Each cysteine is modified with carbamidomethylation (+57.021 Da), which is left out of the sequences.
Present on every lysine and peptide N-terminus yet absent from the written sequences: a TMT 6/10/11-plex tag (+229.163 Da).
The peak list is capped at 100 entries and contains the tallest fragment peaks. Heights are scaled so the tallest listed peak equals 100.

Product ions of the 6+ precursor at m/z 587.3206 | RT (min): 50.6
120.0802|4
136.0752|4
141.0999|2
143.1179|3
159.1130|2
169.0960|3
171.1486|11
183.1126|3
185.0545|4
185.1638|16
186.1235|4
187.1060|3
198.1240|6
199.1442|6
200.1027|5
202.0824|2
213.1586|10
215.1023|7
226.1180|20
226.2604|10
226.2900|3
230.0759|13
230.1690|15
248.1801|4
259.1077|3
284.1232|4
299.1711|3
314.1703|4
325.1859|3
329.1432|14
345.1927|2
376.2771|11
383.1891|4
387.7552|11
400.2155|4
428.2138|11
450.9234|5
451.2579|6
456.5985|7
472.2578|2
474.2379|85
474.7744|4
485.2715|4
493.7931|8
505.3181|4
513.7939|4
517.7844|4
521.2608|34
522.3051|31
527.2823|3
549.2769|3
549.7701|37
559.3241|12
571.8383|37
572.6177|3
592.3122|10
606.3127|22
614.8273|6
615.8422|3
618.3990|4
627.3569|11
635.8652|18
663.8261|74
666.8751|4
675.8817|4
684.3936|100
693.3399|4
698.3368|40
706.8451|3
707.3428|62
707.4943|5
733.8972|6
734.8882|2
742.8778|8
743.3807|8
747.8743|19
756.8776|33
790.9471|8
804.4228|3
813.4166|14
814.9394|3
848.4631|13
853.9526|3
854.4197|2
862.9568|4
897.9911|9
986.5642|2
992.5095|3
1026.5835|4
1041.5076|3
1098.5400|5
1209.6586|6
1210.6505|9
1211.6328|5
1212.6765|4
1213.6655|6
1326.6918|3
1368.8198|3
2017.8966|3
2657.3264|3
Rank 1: DRPQEADGIDSVIVVDNVPQVGPDRLEK [firm]
Modifications: only the fixed ones | Formula: C146[13C]8H254N40[15N]2O51 | Mass error: +0.5 ppm | Share of listed intensity explained: 73% | Bond coverage: 20 of 27 | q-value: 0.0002 | Taxon: Homo sapiens
Matched peaks: 376.28 y1 | 505.32 y2 | 618.40 y3 | 387.76 y4^2 | 493.79 y6^2 | 522.31 y7^2 | 571.84 y8^2 | 635.87 y9^2 | 684.39 y10^2 | 456.60 y10^3 | 790.95 y12^2 | 848.46 y13^2 | 897.99 y14^2 | 345.19 b1 | 1041.51 b7 | 521.26 b7^2 | 1098.54 b8 | 549.77 b8^2 | 1211.63 b9 | 606.31 b9^2 | 663.83 b10^2 | 707.34 b11^2 | 756.88 b12^2 | 813.42 b13^2 | 862.96 b14^2 | 1026.58 y7-NH3 | 513.79 y7-NH3^2 | 627.36 y9-NH3^2 | 675.88 y10-NH3^2 | 698.34 b11-H2O^2 | 747.87 b12-H2O^2 | 804.42 b13-H2O^2 | 853.95 b14-H2O^2 | 159.11 internal-SV-CO | 169.10 internal-SV-H2O | 171.15 internal-VV-CO | 185.16 internal-VI-CO | 187.11 internal-SV | 198.12 internal-PQ-CO | 199.14 internal-VV | 202.08 internal-DN-CO | 213.16 internal-VI | 215.10 internal-VD | 226.12 internal-PQ | 230.08 internal-DN | 314.17 internal-VVD | 325.19 internal-VPQ | 329.14 internal-QEA | 428.21 internal-VVDN | 230.17 intact tag

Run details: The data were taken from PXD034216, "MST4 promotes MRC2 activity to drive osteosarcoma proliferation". The biological source of the sample is Homo sapiens. Recorded for this sample: strain: SaOS-2; material: osteosarcoma cells; tmt mix: MST4 overexpression and empty vector control, three replicates each. The protease here was trypsin. Spectra from Orbitrap Fusion, fragmentation method HCD.